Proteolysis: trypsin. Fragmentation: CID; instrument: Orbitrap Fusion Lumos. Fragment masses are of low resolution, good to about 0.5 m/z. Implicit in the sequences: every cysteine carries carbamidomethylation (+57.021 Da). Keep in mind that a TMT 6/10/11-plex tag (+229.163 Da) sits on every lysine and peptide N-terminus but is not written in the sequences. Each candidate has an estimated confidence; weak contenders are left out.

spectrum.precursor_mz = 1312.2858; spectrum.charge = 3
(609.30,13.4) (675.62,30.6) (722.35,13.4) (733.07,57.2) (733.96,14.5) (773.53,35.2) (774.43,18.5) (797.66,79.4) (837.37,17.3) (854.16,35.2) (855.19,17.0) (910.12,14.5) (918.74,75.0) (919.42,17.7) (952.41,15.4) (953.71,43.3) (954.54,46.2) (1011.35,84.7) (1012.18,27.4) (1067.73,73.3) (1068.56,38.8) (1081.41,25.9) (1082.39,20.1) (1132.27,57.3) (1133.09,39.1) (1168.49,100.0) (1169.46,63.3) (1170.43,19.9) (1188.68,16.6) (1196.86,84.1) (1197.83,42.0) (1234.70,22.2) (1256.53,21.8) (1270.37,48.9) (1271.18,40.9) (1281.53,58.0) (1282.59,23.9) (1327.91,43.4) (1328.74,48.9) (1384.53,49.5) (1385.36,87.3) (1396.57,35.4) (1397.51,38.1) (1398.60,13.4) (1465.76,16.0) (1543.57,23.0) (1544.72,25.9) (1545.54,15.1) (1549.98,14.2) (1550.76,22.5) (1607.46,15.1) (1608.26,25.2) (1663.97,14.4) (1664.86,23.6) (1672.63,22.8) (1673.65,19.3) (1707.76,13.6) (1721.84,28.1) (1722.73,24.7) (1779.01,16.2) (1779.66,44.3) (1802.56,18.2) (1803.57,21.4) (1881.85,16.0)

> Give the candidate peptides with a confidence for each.
KADYQAVDDEIEANLEEFDISEDDIDDGFR
Probability correct: 99%

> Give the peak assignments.
609.30 -> y5, 675.62 -> b8++, 722.35 -> y6, 733.07 -> b9++, 773.53 -> b3, 774.43 -> b3 iso1, 797.66 -> b10++, 837.37 -> y7, 854.16 -> b11++, 918.74 -> b12++, 919.42 -> b4-NH3, 952.41 -> y8, 1011.35 -> b14++, 1067.73 -> b15++, 1081.41 -> y9, 1082.39 -> y9 iso1, 1132.27 -> b16++, 1168.49 -> y10, 1169.46 -> y10 iso1, 1196.86 -> b17++, 1234.70 -> b7, 1270.37 -> b18++, 1281.53 -> y11, 1282.59 -> y11 iso1, 1327.91 -> b19++, 1384.53 -> b20++, 1396.57 -> y12, 1397.51 -> y12 iso1, 1543.57 -> y13, 1544.72 -> y13 iso1, 1549.98 -> b23++, 1607.46 -> b24++, 1663.97 -> b25++, 1672.63 -> y14, 1673.65 -> y14 iso1, 1779.01 -> b27++

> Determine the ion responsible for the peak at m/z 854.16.
The ion observed at m/z 854.16 is b11++. It represents the first 11 residues (KADYQAVDDEI), charge 2+.

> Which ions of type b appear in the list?
b3, b7, b8, b9, b10, b11, b12, b14, b15, b16, b17, b18, b19, b20, b23, b24, b25 and b27.

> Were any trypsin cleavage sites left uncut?
1 skipped, after K1.

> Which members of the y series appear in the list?
y5, y6, y7, y8, y9, y10, y11, y12, y13 and y14.